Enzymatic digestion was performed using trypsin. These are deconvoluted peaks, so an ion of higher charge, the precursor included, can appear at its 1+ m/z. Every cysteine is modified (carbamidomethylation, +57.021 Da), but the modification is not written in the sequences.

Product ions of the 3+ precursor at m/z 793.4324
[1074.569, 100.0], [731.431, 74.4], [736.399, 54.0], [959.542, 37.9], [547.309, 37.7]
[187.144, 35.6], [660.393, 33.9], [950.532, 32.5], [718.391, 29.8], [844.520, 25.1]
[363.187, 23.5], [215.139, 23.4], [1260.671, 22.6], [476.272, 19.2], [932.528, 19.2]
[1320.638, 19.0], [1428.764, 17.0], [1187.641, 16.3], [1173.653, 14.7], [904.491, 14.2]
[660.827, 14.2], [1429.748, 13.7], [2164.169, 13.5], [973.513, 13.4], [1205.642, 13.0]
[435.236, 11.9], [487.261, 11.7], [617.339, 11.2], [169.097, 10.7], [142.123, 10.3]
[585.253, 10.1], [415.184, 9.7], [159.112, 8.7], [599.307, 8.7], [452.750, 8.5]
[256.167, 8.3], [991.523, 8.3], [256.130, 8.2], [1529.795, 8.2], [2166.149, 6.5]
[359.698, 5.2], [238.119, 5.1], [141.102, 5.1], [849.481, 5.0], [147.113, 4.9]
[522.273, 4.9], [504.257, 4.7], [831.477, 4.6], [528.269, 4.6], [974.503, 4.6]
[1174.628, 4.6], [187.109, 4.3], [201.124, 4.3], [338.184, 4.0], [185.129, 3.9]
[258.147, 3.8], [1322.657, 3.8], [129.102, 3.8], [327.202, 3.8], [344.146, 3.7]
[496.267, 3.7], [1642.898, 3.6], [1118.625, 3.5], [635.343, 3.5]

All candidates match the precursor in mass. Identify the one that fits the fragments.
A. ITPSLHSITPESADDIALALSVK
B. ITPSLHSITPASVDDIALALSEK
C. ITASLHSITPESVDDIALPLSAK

Candidate B. The b and y ions that match come to 9 for A, 19 for B and 3 for C.

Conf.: 99%
Peaks accounted for: 147.113 -> y1 | 363.187 -> y3 | 476.272 -> y4 | 547.309 -> y5 | 660.393 -> y6 | 731.431 -> y7 | 844.520 -> y8 | 959.542 -> y9 | 1074.569 -> y10 | 1260.671 -> y12 | 1428.764 -> y14 | 1529.795 -> y15 | 1642.898 -> y16 | 2164.169 -> y21 | 215.139 -> b2 | 736.399 -> b7 | 849.481 -> b8 | 950.532 -> b9 | 1118.625 -> b11 | 129.102 -> y1-H2O | 258.147 -> y2-H2O | 718.391 -> b7-H2O | 359.698 -> b7-H2O++ | 831.477 -> b8-H2O | 932.528 -> b9-H2O | 1187.641 -> b12-H2O | 187.144 -> a2 | 141.102 -> internal PA-CO | 159.112 -> internal SV-CO | 169.097 -> internal PA | 185.129 -> internal IA | 187.109 -> internal SV | 201.124 -> internal SL | 238.119 -> internal PAS-H2O | 256.130 -> internal PAS | 256.167 -> internal ALA | 338.184 -> internal SLH | 344.146 -> internal DDI | 415.184 -> internal DDIA | 435.236 -> internal PSLH | 585.253 -> internal PASVDD